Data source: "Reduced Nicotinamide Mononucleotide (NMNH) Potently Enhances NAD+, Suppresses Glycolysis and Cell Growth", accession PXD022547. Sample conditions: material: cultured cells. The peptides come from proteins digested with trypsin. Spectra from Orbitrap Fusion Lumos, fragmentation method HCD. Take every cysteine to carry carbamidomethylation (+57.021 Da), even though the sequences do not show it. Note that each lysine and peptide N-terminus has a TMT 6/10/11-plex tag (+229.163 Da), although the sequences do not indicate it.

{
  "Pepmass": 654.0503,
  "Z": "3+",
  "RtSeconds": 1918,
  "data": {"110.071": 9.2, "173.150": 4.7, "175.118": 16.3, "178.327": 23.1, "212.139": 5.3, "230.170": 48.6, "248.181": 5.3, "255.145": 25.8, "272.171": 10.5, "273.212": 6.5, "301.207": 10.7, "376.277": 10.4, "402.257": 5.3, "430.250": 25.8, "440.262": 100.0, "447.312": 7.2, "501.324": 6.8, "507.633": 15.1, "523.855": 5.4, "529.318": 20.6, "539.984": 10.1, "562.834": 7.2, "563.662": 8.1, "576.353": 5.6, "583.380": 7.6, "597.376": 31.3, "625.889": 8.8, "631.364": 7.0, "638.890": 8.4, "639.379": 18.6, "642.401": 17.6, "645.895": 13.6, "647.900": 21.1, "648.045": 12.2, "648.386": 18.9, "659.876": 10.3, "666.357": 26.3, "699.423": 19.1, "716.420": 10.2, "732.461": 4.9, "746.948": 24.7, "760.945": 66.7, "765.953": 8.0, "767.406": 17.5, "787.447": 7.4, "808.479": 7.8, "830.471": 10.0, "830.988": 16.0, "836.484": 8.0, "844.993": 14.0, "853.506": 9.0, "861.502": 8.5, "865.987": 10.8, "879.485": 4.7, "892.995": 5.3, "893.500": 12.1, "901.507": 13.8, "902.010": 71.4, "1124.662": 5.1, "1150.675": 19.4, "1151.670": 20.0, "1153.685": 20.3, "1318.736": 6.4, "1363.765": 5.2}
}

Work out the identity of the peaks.
175.118: y1 | 272.171: y2 | 440.262: y4 | 666.357: y6 | 767.406: y7 | 1124.662: y8 | 562.834: y8^2 | 631.364: y9^2 | 1318.736: y10 | 659.876: y10^2 | 716.420: y11^2 | 765.953: y12^2 | 830.471: y13^2 | 301.207: b1 | 430.250: b2 | 529.318: b3 | 642.401: b4 | 699.423: b5 | 836.484: b6 | 597.376: b7^2 | 647.900: b8^2 | 760.945: b10^2 | 844.993: b12^2 | 255.145: y2-NH3 | 638.890: b8-H2O^2 | 639.379: b8-NH3^2 | 273.212: a1 | 402.257: a2 | 501.324: a3 | 648.045: parent-H2O^3 | 110.071: Imm-H | 230.170: tag ion

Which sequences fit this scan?
AEVLGHKTPEPAPR
Chance of being right: 0.99

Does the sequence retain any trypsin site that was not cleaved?
1 left uncut: after K7.

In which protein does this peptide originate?
Septin-9 (SEPTIN9, Q9UHD8), residues 135 to 148.